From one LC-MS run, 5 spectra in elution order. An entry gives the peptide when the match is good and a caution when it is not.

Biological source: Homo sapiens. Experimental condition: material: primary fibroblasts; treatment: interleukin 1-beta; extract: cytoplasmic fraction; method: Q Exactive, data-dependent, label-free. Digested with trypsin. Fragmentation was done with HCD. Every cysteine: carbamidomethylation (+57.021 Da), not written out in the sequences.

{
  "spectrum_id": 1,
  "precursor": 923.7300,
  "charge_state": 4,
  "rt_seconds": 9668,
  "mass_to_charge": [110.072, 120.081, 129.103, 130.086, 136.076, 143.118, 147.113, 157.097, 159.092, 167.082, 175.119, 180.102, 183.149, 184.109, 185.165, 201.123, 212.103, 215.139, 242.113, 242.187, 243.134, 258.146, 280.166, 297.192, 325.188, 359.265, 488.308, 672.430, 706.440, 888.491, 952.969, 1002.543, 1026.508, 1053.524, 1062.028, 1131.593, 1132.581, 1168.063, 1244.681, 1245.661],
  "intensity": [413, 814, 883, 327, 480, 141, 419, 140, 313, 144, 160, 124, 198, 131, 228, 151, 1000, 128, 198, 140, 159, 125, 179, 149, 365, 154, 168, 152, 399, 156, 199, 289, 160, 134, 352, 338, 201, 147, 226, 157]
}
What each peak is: 212.103: int(PN) | 129.103: a(2) | 120.081: imm F | 136.076: imm Y | 147.113: y(1) | 325.188: int(PNI) | 1062.028: b(21)++ | 1131.593: y(10) | 130.086: y(1)-NH3 | 1002.543: y(9) | 1244.681: y(11) | 952.969: b(19)++ | 488.308: y(4) | 1026.508: b(20)++ | 243.134: int(LE) | 359.265: y(3) | 672.430: y(6) | 242.187: a(3) | 157.097: b(2) | 1053.524: b(21)-NH3++ | 184.109: int(PN-CO) | 215.139: int(LE-CO)
Plausible peptides: {"GVIKDKYGKDATNVGDEGGFAPNILENSEALELVK isolated at M+1": "high, 85%"}
Modified residues: none; Elemental formula: C162H260N42O56; Share of listed intensity explained: 67%

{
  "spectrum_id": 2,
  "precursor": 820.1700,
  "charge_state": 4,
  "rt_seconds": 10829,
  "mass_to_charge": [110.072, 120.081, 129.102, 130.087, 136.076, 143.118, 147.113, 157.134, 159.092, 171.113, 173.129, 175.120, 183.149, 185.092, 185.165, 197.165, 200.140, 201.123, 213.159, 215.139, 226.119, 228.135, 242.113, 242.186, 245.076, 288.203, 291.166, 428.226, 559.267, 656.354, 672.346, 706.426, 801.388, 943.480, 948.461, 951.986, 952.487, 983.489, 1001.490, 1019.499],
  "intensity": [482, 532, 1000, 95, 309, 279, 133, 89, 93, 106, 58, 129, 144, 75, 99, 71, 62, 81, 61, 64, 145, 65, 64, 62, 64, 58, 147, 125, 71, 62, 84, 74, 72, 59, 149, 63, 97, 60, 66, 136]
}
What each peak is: 129.102: y(1)-H2O | 120.081: imm F | 110.072: imm H | 948.461: y(8) | 291.166: y(3) | 1019.499: y(9) | 147.113: y(1) | 428.226: y(4) | 952.487: b(16)++ isotope | 130.087: y(1)-NH3 | 672.346: y(6) | 201.123: int(VT) | 801.388: y(7) | 559.267: y(5) | 1001.490: y(9)-H2O | 228.135: int(NL) | 245.076: int(DE) | 951.986: b(16)++ | 200.140: int(KA) | 242.186: b(2) | 656.354: b(11)++ | 173.129: int(VT-CO)
Plausible peptides: {"KIKVDEFVTHNLSFDEIN(+0.98)KAFELMHSGK": "low, 45%", "KIKVDEFVTHN(+0.98)LSFDEINKAFELMHSGK": "very low, 25%", "KIKVDEFVTHNLSFDEINKAFELMHSGK isolated at M+1": "very low, 20%"}

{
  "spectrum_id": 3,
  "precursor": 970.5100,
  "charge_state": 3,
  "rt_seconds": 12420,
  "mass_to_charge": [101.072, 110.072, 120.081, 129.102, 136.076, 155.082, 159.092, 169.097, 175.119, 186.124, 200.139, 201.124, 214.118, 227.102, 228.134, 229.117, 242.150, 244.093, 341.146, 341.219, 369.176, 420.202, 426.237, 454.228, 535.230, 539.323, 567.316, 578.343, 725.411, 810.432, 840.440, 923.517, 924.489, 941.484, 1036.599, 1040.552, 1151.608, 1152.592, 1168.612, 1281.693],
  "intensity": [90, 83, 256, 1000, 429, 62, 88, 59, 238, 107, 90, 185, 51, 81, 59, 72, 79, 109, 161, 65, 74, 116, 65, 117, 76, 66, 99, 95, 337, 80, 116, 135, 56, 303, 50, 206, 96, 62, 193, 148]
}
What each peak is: 136.076: imm Y | 725.411: y(6) | 941.484: y(8) | 120.081: imm F | 175.119: y(1) | 1040.552: y(9) | 1168.612: y(10) | 201.124: a(2) | 341.146: int(PEN) | 1281.693: y(11) | 923.517: b(8) | 454.228: int(PENL) | 840.440: y(7) | 244.093: int(EN) | 567.316: b(10)-H2O++ | 578.343: y(5) | 101.072: imm Q | 200.139: int(AK) | 227.102: int(PE) | 810.432: b(7) | 242.150: int(IQ) | 229.117: b(2) | 341.219: int(NLL) | 228.134: int(NL) | 1036.599: b(9)
Plausible peptides: {"DLKPENLLIDQQGYIQVTDFGFAKR isolated at M+1": "moderate, 65%", "DLKPENLLIDQQ(+0.98)GYIQVTDFGFAKR": "very low, 10%", "DLKPENLLIDQ(+0.98)QGYIQVTDFGFAKR": "very low, 10%"}

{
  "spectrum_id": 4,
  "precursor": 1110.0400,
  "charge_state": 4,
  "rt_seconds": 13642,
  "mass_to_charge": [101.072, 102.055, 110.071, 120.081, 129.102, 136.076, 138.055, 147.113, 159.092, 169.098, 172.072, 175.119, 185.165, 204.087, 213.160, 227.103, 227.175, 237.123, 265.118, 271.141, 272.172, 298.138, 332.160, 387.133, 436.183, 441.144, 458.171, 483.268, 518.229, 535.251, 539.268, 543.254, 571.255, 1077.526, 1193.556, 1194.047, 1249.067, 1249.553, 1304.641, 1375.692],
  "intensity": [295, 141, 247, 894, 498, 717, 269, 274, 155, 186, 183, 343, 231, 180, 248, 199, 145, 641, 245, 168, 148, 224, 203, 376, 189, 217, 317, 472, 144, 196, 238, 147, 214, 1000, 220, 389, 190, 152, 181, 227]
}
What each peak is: 1077.526: y(9) | 120.081: imm F | 136.076: imm Y | 237.123: a(2) | 483.268: y(4) | 175.119: y(1) | 101.072: imm Q | 213.160: int(VL) | 110.071: imm H | 265.118: b(2) | 539.268: y(9)++ | 185.165: int(VL-CO) | 1375.692: y(12) | 1193.556: y(20)-NH3++ | 535.251: b(5) | 436.183: b(4) | 172.072: int(GN) | 271.141: int(GNV) | 272.172: y(2) | 518.229: b(5)-NH3 | 102.055: imm E
Plausible peptides: {"TYGNVLVLDGVIQCTERDEFSYQEMIANLPLCSHPNPR isolated at M+1": "low, 60%"}

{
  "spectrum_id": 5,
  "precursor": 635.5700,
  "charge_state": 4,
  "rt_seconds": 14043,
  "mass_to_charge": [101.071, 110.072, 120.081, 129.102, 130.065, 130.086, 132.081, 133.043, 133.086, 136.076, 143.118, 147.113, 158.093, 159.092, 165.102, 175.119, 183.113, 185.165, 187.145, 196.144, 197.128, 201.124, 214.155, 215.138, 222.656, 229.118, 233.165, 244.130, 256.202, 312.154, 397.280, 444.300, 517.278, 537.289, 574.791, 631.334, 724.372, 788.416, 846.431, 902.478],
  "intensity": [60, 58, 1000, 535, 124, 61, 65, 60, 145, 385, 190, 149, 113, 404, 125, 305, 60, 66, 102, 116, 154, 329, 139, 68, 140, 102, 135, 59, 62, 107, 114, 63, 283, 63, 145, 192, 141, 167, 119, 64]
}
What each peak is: 120.081: imm F | 159.092: imm W | 201.124: int(ID-CO) | 175.119: y(1) | 517.278: y(8)++ | 631.334: y(10)++ | 788.416: y(12)++ | 197.128: int(LT-H2O) | 574.791: y(9)++ | 724.372: y(11)++ | 222.656: y(3)++ | 214.155: a(2) | 158.093: y(1)-NH3 | 187.145: int(LT-CO) | 229.118: int(ID) | 215.138: int(LT) | 902.478: y(14)++ | 444.300: y(3) | 133.043: imm C(cam) | 101.071: a(1) | 244.130: int(DK)
Plausible peptides: {"QLFCWIDKWIDLTMEDIRR isolated at M+1": "moderate, 80%", "Q(+0.98)LFCWIDKWIDLTMEDIRR": "very low, 10%"}
The extra dalton could be deamidation or an isotope peak.